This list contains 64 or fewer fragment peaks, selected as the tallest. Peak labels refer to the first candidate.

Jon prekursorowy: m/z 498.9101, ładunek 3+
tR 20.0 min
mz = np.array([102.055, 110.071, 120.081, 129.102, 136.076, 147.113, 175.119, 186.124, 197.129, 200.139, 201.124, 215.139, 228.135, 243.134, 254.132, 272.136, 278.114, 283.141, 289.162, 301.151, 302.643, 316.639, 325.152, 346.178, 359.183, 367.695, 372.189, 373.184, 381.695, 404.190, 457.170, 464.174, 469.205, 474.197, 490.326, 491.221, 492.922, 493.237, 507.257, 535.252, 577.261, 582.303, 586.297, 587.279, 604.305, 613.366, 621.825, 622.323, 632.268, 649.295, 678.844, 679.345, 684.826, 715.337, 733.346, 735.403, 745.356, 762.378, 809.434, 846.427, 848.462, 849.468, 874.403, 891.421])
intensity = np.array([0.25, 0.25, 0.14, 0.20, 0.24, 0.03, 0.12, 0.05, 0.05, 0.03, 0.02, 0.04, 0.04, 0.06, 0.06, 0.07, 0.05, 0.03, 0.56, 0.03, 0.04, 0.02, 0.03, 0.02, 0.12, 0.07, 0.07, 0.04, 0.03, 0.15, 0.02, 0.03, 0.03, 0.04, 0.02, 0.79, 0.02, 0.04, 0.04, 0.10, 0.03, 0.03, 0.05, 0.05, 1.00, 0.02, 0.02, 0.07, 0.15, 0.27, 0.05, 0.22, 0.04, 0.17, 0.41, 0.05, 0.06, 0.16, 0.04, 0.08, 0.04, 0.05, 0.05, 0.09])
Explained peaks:
102.06,Imm-E
136.08,Imm-Y
175.12,y(1)
186.12,b(2)
200.14,int(NL-CO)
201.12,int(LS)
215.14,int(LE-CO)
228.14,int(NL)
243.13,int(LE)
272.14,y(2)-NH3
278.11,int(YN)
283.14,b(3)-H2O
289.16,y(2)
301.15,b(3)
316.64,b(6)-NH3^2
325.15,b(6)^2
372.19,b(4)
373.18,b(7)-NH3^2
381.70,b(7)^2
404.19,y(3)
474.20,y(4)-NH3
491.22,y(4)
493.24,parent-NH3^3
507.26,a(5)
535.25,b(5)
586.30,y(5)-H2O
587.28,y(5)-NH3
604.31,y(5)
632.27,b(6)-NH3
649.30,b(6)
715.34,y(6)-H2O
733.35,y(6)
745.36,b(7)-NH3
762.38,b(7)
846.43,y(7)
874.40,b(8)-NH3
891.42,b(8)
Likeliest peptide: GKDAYNLELSDNR
Estimated confidence: 99%
Elemental formula: C62H99N19O24
Precursor mass error: -1.7 ppm
Intensity explained: 76%
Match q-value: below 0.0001
Precursor neutral mass: 1493.708 Da
Order not shown by the fragments: G1-K2

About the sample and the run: The study's record names Cellulophaga lytica and Pseudosulfitobacter pseudonitzschiae. Sample details: material: cells from agar colonies; medium: RMAR agar (1.2% agar). Cleavage enzyme: trypsin. Acquisition details: instrument Orbitrap Exploris 480, fragmentation HCD.